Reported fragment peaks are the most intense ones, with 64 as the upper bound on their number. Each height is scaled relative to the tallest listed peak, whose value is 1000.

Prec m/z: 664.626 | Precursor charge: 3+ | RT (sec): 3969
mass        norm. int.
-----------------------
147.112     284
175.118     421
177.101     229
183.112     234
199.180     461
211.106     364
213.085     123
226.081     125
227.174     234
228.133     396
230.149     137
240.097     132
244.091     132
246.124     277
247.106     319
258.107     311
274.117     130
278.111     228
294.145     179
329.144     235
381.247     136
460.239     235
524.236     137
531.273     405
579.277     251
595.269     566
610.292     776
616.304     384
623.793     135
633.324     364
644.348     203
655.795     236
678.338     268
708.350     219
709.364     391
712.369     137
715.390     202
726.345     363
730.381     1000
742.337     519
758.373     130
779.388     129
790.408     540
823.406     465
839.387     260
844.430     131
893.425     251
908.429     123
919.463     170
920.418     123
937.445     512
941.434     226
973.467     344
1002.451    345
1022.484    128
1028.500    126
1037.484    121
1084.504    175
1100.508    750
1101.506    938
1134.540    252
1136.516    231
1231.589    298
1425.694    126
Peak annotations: 595.269 y5, 742.337 y6, 531.273 y5-CH4SO, 258.107 b3-H2O, 147.112 y1, 678.338 y6-CH4SO, 893.425 y8-CH4SO, 460.239 y4-CH4SO, 329.144 b4-H2O, 1136.516 y10-CH4SO, 294.145 y2, 524.236 y4, 230.149 y2-CH4SO
Proposed sequence: SSTAMSNINESQFATEM(+15.99)K, 85%; else SSTAM(+15.99)SNINESQFATEMK, 5%
The doubt is over which residue is modified.
Calculated monoisotopic mass: 1990.8612 Da | Species: Mytilus edulis | Neutral mass: 1990.856 Da | Stretches of unproven order: S1-Q12, T15-E16

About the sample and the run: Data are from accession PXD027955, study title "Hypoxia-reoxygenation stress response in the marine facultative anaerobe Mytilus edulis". The sample originates from Mytilus edulis. Conditions of this sample: material: digestive gland mitochondria; extract: phosphoprotein enrichment; treatment: normoxic control. Protein cleavage by trypsin. MS used: Q Exactive.